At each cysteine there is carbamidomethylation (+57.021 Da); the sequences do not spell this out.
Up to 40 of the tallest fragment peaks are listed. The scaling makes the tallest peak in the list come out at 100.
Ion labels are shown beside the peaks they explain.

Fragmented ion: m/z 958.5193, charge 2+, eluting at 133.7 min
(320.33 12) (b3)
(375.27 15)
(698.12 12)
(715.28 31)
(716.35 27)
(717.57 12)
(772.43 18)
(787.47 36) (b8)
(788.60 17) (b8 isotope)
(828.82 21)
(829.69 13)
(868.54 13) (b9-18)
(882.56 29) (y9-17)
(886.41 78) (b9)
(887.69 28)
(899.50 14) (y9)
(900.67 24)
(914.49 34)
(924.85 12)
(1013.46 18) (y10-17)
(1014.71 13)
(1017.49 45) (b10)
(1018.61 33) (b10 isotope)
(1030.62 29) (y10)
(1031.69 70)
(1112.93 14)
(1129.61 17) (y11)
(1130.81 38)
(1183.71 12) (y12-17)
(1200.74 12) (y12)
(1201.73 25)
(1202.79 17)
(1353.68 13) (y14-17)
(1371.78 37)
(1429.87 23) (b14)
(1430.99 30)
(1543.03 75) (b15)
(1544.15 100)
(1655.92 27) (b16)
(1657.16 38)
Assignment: DFGLIGLAVMGQNLILNGA
Conf.: 99%
Other candidates: none
Formula: C86H142N22O25S
Mass error: +0.2 ppm
Protein match: 6-phosphogluconate dehydrogenase, decarboxylating (SPBC660.16, P78812)
Residues: 8-26
Organism: Schizosaccharomyces pombe
Measured neutral mass: 1915.024 Da
Residues whose order the peaks leave open: D1-G3, L4-L7, G11-L14, N17-A19

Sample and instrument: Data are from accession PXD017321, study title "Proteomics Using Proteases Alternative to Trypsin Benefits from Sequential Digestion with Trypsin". The sample was taken from Schizosaccharomyces pombe OY26. Recorded for this sample: strain: oy26; material: whole cell lysate; extract: in-gel digest with AspN. Proteins were subjected to digestion with Asp-N. Instrument: LTQ Orbitrap Elite; fragmentation: CID. Expect fragment mass errors of up to 0.5 m/z.